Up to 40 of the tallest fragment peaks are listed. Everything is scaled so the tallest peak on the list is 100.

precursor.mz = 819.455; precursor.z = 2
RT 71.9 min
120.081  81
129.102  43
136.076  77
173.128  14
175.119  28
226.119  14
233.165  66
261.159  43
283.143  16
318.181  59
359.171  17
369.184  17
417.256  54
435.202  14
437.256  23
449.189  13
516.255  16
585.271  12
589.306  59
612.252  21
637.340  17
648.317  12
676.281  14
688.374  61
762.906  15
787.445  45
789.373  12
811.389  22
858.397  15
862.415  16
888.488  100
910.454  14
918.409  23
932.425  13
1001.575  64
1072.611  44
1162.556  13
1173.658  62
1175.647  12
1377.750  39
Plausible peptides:
#1 IFGFTALTVVGDGKGR - almost certain
Modified residues: none | Formula: C75H120N20O21 | Monoisotopic mass: 1636.8937 Da | Intensity explained: 64% | Backbone bonds with an ion: 12 of 15 | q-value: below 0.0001 | Precursor neutral mass: 1636.895 Da | Residues whose order the peaks leave open: G11-D12, G13-G15
Ions assigned:
120.081  81 "imm F"
129.102  43 "?"
136.076  77 "?"
173.128  14 "?"
175.119  28 "y1"
226.119  14 "?"
233.165  66 "a2"
261.159  43 "b2"
283.143  16 "?"
318.181  59 "b3"
359.171  17 "?"
369.184  17 "?"
417.256  54 "y4"
435.202  14 "?"
437.256  23 "?"
449.189  13 "?"
516.255  16 "?"
585.271  12 "?"
589.306  59 "y6"
612.252  21 "?"
637.340  17 "b6"
648.317  12 "?"
676.281  14 "?"
688.374  61 "y7"
762.906  15 "y15^2+"
787.445  45 "y8"
789.373  12 "?"
811.389  22 "?"
858.397  15 "?"
862.415  16 "?"
888.488  100 "y9"
910.454  14 "?"
918.409  23 "?"
932.425  13 "?"
1001.575  64 "y10"
1072.611  44 "y11"
1162.556  13 "?"
1173.658  62 "y12"
1175.647  12 "?"
1377.750  39 "y14"

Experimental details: Digestion protease: trypsin. The instrument was Q Exactive HF-X, and the fragmentation method was HCD.